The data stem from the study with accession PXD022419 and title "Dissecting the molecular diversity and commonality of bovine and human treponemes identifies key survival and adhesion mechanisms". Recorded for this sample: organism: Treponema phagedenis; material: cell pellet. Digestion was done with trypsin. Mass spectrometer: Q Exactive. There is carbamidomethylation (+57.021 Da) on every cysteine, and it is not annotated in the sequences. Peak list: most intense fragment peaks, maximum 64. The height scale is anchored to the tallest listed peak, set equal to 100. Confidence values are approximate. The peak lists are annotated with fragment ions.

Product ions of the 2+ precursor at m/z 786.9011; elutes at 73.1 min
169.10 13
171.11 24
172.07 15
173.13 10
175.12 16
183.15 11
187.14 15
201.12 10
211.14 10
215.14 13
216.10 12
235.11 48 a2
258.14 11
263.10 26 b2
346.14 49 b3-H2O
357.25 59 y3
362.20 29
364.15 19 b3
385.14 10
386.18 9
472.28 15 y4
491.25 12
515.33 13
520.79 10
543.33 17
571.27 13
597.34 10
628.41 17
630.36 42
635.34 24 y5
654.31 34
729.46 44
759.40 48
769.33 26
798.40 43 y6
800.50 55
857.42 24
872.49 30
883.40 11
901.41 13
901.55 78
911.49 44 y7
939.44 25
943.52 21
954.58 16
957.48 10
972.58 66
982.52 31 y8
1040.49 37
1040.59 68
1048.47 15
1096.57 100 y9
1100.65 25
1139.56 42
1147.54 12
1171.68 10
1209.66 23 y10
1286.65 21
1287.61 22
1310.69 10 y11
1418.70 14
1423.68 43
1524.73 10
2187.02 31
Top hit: DFTINALYYDPIK
Probability: 0.90
Also possible: DFTLNALYYDPIK (0.05)
The sequence fits with Ile and with Leu.
Molecular formula: C75H109N15O22 | Theoretical neutral mass: 1571.7872 Da | Mass error: +0.3 ppm | Matched intensity: 29% | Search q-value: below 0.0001 | Neutral mass: 1571.788 Da | Order not fixed by the main ion series: D1-F2, P11-K13
Likely interfering peptide: GIDGTELFTHFVTGIDYESQK [z=3] - b2 = 171.11 | y3 = 362.20 | y4 = 491.25 | y5 = 654.31 | y6 = 769.33 | y8 = 939.44 | y9 = 1040.49 | y10 = 1139.56 | b13 = 1418.70 | y13 = 1524.73 | y19 = 2187.02